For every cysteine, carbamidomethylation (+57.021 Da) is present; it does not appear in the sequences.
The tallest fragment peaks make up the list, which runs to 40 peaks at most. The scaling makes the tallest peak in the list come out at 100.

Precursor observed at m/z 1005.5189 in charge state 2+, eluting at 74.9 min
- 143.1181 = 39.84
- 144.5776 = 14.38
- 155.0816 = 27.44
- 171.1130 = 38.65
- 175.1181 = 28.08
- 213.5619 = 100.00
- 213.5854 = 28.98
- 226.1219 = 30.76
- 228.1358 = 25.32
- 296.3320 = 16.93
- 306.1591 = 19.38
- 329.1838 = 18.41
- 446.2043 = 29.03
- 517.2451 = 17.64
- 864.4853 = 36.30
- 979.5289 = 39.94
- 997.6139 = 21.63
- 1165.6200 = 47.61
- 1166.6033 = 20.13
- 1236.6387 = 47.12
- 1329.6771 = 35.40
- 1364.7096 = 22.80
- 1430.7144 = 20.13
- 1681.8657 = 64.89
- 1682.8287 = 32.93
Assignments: 175.1181 = y1 +R; 864.4853 = y7; 979.5289 = y8 +D; 1165.6200 = y10 +SV; 1236.6387 = y11 +A; 1364.7096 = y12 +Q; 1681.8657 = y15 +PGY; 171.1130 = b2 +AV; 228.1358 = b3 +G; 329.1838 = b4 +T; 143.1181 = a2; 155.0816 = int. PG; 446.2043 = int. PGYQ
Proposed sequence: AVGTPGYQASVDYVVNTLR, probability 0.99
Molecular formula: C89H140N24O29 | Calculated mass: 2009.0218 Da | Precursor mass error: +0.7 ppm | Explained intensity: 57% | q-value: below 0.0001 | Taxon: Mycobacterium tuberculosis | Measured neutral mass: 2009.023 Da | Order taken from the database: A1-V2, P5-Y7, S10-V11, Y13-L18

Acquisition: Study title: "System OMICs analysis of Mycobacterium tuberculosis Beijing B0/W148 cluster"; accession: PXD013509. The biological material was derived from Mycobacterium tuberculosis. The digesting enzyme was trypsin. The instrument in this experiment was Q Exactive.